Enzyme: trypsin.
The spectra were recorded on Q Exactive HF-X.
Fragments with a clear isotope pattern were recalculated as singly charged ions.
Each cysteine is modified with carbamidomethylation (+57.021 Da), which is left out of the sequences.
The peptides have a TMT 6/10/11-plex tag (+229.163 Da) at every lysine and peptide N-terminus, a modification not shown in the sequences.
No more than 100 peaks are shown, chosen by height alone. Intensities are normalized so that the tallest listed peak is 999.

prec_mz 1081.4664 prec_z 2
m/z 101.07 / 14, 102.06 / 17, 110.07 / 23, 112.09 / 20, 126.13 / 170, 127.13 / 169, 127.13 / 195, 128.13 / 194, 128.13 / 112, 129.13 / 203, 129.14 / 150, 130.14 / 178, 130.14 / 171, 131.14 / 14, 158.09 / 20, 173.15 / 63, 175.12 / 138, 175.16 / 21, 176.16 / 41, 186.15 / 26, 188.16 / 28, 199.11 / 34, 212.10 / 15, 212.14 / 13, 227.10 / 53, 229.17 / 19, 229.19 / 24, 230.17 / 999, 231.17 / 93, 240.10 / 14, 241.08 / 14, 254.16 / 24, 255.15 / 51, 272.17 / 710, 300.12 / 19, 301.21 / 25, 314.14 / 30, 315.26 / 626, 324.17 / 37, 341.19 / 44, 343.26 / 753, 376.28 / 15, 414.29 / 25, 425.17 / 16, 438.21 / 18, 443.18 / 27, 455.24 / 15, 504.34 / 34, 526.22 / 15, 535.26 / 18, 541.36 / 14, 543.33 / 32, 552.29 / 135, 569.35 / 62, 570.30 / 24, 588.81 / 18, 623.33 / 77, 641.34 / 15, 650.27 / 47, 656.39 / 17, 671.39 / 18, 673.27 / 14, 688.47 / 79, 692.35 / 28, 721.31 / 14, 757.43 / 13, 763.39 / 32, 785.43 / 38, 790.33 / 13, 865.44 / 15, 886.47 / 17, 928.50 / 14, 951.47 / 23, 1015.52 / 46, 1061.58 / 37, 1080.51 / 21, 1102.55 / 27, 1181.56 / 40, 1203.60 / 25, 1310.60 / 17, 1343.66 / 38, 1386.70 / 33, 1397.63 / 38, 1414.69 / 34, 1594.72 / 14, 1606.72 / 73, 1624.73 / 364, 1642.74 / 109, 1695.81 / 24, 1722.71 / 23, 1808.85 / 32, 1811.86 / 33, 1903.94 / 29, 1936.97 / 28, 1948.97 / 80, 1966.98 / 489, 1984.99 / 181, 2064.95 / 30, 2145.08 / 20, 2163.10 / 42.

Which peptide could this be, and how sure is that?
IPESETESTAS(ph)APNS(ph)PR, almost certain, 98%

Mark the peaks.
y1 175.12, y2 272.17, y5 650.27, y6 721.31, b1 343.26, b3 569.35, b4 656.39, b5 785.43, b6 886.47, b7 1015.52, b8 1102.55, b9 1203.60, y1-17 158.09, y2-18 254.16, y2-17 255.15, y3-98 341.19, y4-98 455.24, y5-98 552.29, y6-98 623.33, y7-98 790.33, b11-98 1343.66, b12-98 1414.69, a1 315.26, a3 541.36, a5 757.43, internal-PE-28 199.11, internal-PN 212.10, internal-PE 227.10, internal-PES 314.14, internal-PESE 443.18, internal-PESETE 673.27, immonium E 102.06, immonium R-17 112.09, intact tag 230.17, reporter 126.13, reporter 127.13, reporter 127.13, reporter 128.13, reporter 128.13, reporter 129.13, reporter 129.14, reporter 130.14, reporter 130.14, reporter 131.14, intact tag iso1 231.17